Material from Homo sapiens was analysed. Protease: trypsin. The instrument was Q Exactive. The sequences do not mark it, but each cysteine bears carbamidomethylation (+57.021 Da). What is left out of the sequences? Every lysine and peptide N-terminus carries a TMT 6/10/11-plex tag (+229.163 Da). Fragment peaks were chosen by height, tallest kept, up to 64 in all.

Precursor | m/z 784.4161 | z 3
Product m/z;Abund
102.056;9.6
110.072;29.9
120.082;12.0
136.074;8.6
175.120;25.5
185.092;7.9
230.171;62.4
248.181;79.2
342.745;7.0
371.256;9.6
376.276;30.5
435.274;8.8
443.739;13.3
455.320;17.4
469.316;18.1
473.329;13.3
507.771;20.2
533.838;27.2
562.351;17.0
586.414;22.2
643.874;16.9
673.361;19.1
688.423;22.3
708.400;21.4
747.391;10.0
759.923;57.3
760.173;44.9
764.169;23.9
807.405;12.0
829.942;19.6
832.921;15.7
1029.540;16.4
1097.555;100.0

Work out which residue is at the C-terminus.
It is arginine (R).

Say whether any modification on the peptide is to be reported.
No reportable modification.

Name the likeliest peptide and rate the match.
PKGPVEGYEENEEFLR
Reliability: secure

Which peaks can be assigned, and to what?
175.120 y1+
435.274 y3+
807.405 y6+
342.745 b2++
371.256 b3++
469.316 b5++
533.838 b6++
562.351 b7++
643.874 b8++
708.400 b9++
829.942 b11++
102.056 Imm-E
120.082 Imm-F
136.074 Imm-Y
230.171 whole tag

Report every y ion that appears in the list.
y1, y3 and y6.

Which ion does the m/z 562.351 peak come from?
Peak m/z 562.351 -> b7++: the first 7 residues (PKGPVEG), charge 2+.

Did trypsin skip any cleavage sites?
Uncut after K2; total 1.

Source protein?
Multifunctional methyltransferase subunit TRM112-like protein (TRMT112, Q9UI30), residues 67 to 82.